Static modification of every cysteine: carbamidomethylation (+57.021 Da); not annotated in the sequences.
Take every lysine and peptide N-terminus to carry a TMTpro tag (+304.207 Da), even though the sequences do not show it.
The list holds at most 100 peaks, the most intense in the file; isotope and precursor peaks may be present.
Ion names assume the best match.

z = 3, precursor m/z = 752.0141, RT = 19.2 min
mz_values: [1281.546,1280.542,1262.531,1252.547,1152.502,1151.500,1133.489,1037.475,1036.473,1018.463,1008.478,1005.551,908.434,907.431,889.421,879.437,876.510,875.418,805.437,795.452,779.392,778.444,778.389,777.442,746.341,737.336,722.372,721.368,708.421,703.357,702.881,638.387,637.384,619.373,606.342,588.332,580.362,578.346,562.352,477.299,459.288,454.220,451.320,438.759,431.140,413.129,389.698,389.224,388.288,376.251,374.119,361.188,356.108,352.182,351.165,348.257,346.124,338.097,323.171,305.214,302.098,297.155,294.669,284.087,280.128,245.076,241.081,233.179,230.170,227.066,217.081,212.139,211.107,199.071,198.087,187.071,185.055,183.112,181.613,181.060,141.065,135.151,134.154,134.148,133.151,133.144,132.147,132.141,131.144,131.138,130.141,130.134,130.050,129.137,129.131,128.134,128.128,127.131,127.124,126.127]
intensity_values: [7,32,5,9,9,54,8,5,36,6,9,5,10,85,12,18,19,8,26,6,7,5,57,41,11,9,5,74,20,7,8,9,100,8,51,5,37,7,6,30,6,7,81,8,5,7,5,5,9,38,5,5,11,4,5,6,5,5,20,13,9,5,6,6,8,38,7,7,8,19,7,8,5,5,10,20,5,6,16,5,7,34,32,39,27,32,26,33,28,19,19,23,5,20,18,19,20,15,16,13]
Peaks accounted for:
126.127 → tag reporter
127.124 → tag reporter
127.131 → tag reporter
128.128 → tag reporter
128.134 → tag reporter
129.131 → tag reporter
129.137 → tag reporter
130.134 → tag reporter
130.141 → tag reporter
131.138 → tag reporter
131.144 → tag reporter
132.141 → tag reporter
132.147 → tag reporter
133.144 → tag reporter
133.151 → tag reporter
134.148 → tag reporter
134.154 → tag reporter
135.151 → tag reporter
187.071 → GE internal
217.081 → ED-CO internal
227.066 → ED-H2O internal
245.076 → ED internal
284.087 → EDG-H2O internal
302.098 → EDG internal
305.214 → cleaved tag
346.124 → TED internal
348.257 → a1
356.108 → EED-H2O internal
374.119 → EED internal
376.251 → b1
389.224 → y5-H3PO4²⁺
431.140 → EDGE internal
438.759 → y6-H3PO4²⁺
451.320 → y1
459.288 → b2-H2O
477.299 → b2
562.352 → y2-H2O
578.346 → a3
580.362 → y2
588.332 → b3-H2O
606.342 → b3
619.373 → y3-H2O
637.384 → y3
638.387 → y3 isotope
703.357 → b4-H2O
708.421 → y4
721.368 → b4
722.372 → b4 isotope
746.341 → p-NH3³⁺
777.442 → y5-H3PO4
778.389 → b5
778.444 → y5-H3PO4 isotope
779.392 → b5 isotope
875.418 → y5
876.510 → y6-H3PO4
879.437 → a6
889.421 → b6-H2O
907.431 → b6
908.434 → b6 isotope
1005.551 → y7-H3PO4
1008.478 → a7
1018.463 → b7-H2O
1036.473 → b7
1037.475 → b7 isotope
1133.489 → b8-H2O
1151.500 → b8
1152.502 → b8 isotope
1252.547 → a9
1262.531 → b9-H2O
1280.542 → b9
1281.546 → b9 isotope
Best candidate: ATEDGEEDEVS(ph)AGEK
ID confidence: very high
Monoisotopic mass: 2253.0183 Da
Intensity explained: 87%
Backbone bonds with an ion: 14 of 14
Protein's organism: Homo sapiens
Residues the ladder does not order: none

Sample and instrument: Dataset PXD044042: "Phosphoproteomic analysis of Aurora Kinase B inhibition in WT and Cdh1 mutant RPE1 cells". The biological source of the sample is Homo sapiens. The sample: strain: RPE1; material: cells; tmt mix: wild type and Cdh1 mutant, barasertib and untreated. The sample was digested using trypsin. Note that the data were acquired on Orbitrap Eclipse with HCD fragmentation.